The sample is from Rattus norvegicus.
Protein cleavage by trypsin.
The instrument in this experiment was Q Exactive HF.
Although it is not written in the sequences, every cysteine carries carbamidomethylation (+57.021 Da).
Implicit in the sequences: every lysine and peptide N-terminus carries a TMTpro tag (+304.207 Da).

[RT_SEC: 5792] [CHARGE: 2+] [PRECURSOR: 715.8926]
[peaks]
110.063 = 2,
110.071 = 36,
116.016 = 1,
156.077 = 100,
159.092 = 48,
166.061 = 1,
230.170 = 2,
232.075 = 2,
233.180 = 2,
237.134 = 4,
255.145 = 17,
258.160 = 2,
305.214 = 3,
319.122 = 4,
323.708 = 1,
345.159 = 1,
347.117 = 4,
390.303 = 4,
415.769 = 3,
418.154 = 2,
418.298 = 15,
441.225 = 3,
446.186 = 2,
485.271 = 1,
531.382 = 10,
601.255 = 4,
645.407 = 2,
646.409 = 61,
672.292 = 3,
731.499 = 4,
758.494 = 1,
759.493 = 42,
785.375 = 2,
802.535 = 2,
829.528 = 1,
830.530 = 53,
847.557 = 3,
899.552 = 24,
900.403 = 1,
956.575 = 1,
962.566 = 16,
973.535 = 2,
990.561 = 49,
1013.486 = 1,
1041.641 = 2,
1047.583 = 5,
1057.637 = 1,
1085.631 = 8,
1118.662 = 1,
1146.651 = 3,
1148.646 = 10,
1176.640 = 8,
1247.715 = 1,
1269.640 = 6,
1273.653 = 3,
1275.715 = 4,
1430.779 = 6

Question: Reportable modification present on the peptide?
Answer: Negative.

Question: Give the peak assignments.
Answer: [(156.077, "y1"), (255.145, "y2"), (441.225, "y3"), (601.255, "y4"), (672.292, "y5"), (785.375, "y6"), (900.403, "y7"), (1013.486, "y8"), (418.298, "b1"), (531.382, "b2"), (646.409, "b3"), (759.493, "b4"), (830.530, "b5"), (990.561, "b6"), (1176.640, "b7"), (1275.715, "b8"), (237.134, "y2-H2O"), (390.303, "a1"), (731.499, "a4"), (802.535, "a5"), (962.566, "a6"), (1148.646, "a7"), (1247.715, "a8"), (1430.779, "precursor"), (232.075, "internal AC"), (319.122, "internal CW-CO"), (345.159, "internal IAC"), (347.117, "internal CW"), (418.154, "internal ACW"), (446.186, "internal CWV"), (110.071, "Imm-H"), (159.092, "Imm-W"), (305.214, "intact tag")]

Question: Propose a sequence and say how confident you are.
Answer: LLDIACWVH (confident)

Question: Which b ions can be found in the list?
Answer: b1, b2, b3, b4, b5, b6, b7 and b8.

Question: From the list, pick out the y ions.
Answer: y1, y2, y3, y4, y5, y6, y7 and y8.